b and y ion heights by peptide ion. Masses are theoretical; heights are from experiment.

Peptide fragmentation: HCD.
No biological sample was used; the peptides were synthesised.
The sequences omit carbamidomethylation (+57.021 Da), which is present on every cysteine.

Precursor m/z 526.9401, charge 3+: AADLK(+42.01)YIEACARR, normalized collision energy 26
- 143.081 (10.0) b2
- 258.108 (10.0) b3
- 317.166 (2.0) y5^2
- 371.193 (2.0) b4
- 381.687 (2.0) y6^2
- 438.229 (7.0) y7^2
- 519.761 (44.0) y8^2
- 541.298 (1.0) b5
- 604.814 (49.0) y9^2
- 661.356 (30.0) y10^2
- 718.869 (100.0) y11^2
- 754.388 (17.0) y12^2

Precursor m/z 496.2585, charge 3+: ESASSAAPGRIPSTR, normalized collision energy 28
- 175.119 (2.0) y1
- 217.082 (5.0) b2
- 288.119 (2.0) b3
- 393.733 (2.0) y7^2
- 442.259 (62.0) y8^2
- 460.251 (5.0) y4
- 477.778 (58.0) y9^2
- 513.296 (85.0) y10^2
- 556.812 (100.0) y11^2
- 600.328 (80.0) y12^2
- 635.847 (50.0) y13^2
- 679.363 (13.0) y14^2

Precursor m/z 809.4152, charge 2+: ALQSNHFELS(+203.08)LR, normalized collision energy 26
- 175.119 (15.0) y1
- 185.128 (13.0) b2
- 288.203 (10.0) y2
- 313.187 (17.0) b3
- 578.314 (42.0) y3
- 651.321 (73.0) b6
- 653.325 (37.0) y9^2
- 691.398 (41.0) y4
- 717.355 (100.0) y10^2
- 773.897 (16.0) y11^2
- 798.389 (17.0) b7
- 820.441 (40.0) y5
- 927.432 (39.0) b8
- 967.509 (91.0) y6
- 1040.516 (31.0) b9
- 1104.568 (54.0) y7
- 1218.611 (12.0) y8
- 1305.643 (64.0) y9

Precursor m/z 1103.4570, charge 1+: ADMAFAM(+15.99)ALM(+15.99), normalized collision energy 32
- 166.053 (69.0) y1
- 279.137 (97.0) y2
- 318.112 (89.0) b3
- 350.174 (42.0) y3
- 389.149 (83.0) b4
- 497.210 (75.0) y4
- 536.217 (73.0) b5
- 568.247 (45.0) y5
- 607.254 (100.0) b6
- 715.315 (12.0) y6
- 754.290 (72.0) b7
- 825.327 (39.0) b8
- 938.411 (10.0) b9

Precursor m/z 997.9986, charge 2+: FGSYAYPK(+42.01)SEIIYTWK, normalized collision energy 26
- 147.113 (1.0) y1
- 205.097 (2.0) b2
- 292.129 (6.0) b3
- 333.192 (3.0) y2
- 434.240 (5.0) y3
- 455.193 (3.0) b4
- 526.230 (11.0) b5
- 597.303 (11.0) y4
- 653.856 (21.0) y10^2
- 689.293 (8.0) b6
- 710.387 (9.0) y5
- 735.387 (14.0) y11^2
- 823.471 (2.0) y6
- 852.438 (1.0) y13^2
- 952.514 (2.0) y7
- 1039.546 (7.0) y8
- 1209.651 (4.0) y9
- 1285.610 (1.0) b11
- 1306.704 (100.0) y10
- 1398.694 (1.0) b12
- 1469.767 (23.0) y11
- 1540.805 (11.0) y12

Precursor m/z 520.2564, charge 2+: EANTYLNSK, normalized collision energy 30
- 147.113 (11.0) y1
- 201.087 (28.0) b2
- 234.145 (35.0) y2
- 315.130 (5.0) b3
- 348.188 (56.0) y3
- 363.195 (3.0) y6^2
- 416.178 (2.0) b4
- 461.272 (100.0) y4
- 624.335 (83.0) y5
- 725.383 (45.0) y6
- 839.426 (35.0) y7
- 910.463 (7.0) y8

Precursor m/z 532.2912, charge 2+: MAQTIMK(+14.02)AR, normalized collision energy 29
- 175.119 (17.0) y1
- 203.085 (22.0) b2
- 246.156 (6.0) y2
- 331.143 (21.0) b3
- 367.223 (17.0) y6^2
- 388.267 (6.0) y3
- 431.252 (87.0) y7^2
- 432.191 (13.0) b4
- 466.771 (92.0) y8^2
- 519.307 (60.0) y4
- 632.391 (42.0) y5
- 733.439 (100.0) y6
- 861.497 (63.0) y7
- 889.463 (5.0) b8
- 932.535 (35.0) y8

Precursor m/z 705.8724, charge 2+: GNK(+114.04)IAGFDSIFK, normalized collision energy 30
- 147.113 (9.0) y1
- 172.072 (3.0) b2
- 294.181 (22.0) y2
- 407.265 (3.0) y3
- 414.210 (50.0) b3
- 494.297 (12.0) y4
- 527.294 (20.0) b4
- 598.331 (7.0) b5
- 609.324 (9.0) y5
- 620.340 (15.0) y10^2
- 655.352 (1.0) b6
- 677.362 (3.0) y11^2
- 756.393 (6.0) y6
- 802.421 (2.0) b7
- 813.414 (44.0) y7
- 884.451 (100.0) y8
- 997.535 (46.0) y9
- 1004.480 (1.0) b9
- 1117.564 (2.0) b10
- 1239.673 (2.0) y10
- 1264.632 (1.0) b11

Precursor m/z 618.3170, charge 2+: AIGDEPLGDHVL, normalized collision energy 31
- 132.102 (8.0) y1
- 185.128 (47.0) b2
- 231.170 (4.0) y2
- 242.150 (9.0) b3
- 357.177 (9.0) b4
- 368.229 (14.0) y3
- 375.711 (12.0) y7^2
- 483.256 (3.0) y4
- 486.219 (6.0) b5
- 503.235 (2.0) b10^2
- 540.278 (17.0) y5
- 582.798 (6.0) y11^2
- 653.362 (5.0) y6
- 750.414 (73.0) y7
- 879.457 (16.0) y8
- 994.484 (10.0) y9
- 1005.464 (3.0) b10
- 1051.505 (100.0) y10

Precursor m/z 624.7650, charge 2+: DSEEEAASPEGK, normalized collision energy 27
- 203.066 (23.0) b2
- 204.134 (21.0) y2
- 332.109 (23.0) b3
- 333.177 (4.0) y3
- 430.230 (88.0) y4
- 459.214 (1.0) y9^2
- 461.151 (24.0) b4
- 517.262 (83.0) y5
- 523.735 (5.0) y10^2
- 588.299 (78.0) y6
- 590.194 (18.0) b5
- 659.336 (100.0) y7
- 661.231 (18.0) b6
- 732.268 (13.0) b7
- 788.378 (82.0) y8
- 819.300 (8.0) b8
- 917.421 (61.0) y9
- 1046.464 (15.0) y10

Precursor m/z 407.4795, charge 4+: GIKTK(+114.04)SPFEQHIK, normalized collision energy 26
- 147.113 (16.0) y1
- 171.113 (18.0) b2
- 260.197 (12.0) y2
- 263.161 (3.0) y4^2
- 300.164 (16.0) y7^3
- 321.700 (8.0) b5^2
- 365.216 (2.0) b6^2
- 397.256 (11.0) y3
- 400.255 (3.0) b4
- 401.216 (11.0) y6^2
- 443.570 (10.0) y10^3
- 449.743 (100.0) y7^2
- 486.268 (100.0) y11^3
- 493.259 (41.0) y8^2
- 494.268 (7.0) b12^3
- 523.963 (12.0) y12^3
- 525.314 (13.0) y4
- 614.328 (2.0) y9^2
- 654.357 (46.0) y5
- 664.852 (9.0) y10^2
- 729.425 (3.0) b6
- 801.425 (33.0) y6
- 898.478 (9.0) y7
- 985.510 (2.0) y8

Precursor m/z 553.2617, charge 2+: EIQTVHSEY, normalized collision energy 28
- 182.081 (100.0) y1
- 243.134 (16.0) b2
- 371.193 (7.0) b3
- 432.198 (10.0) y7^2
- 535.215 (38.0) y4
- 634.283 (24.0) y5
- 735.331 (79.0) y6
- 863.389 (55.0) y7
- 924.442 (6.0) b8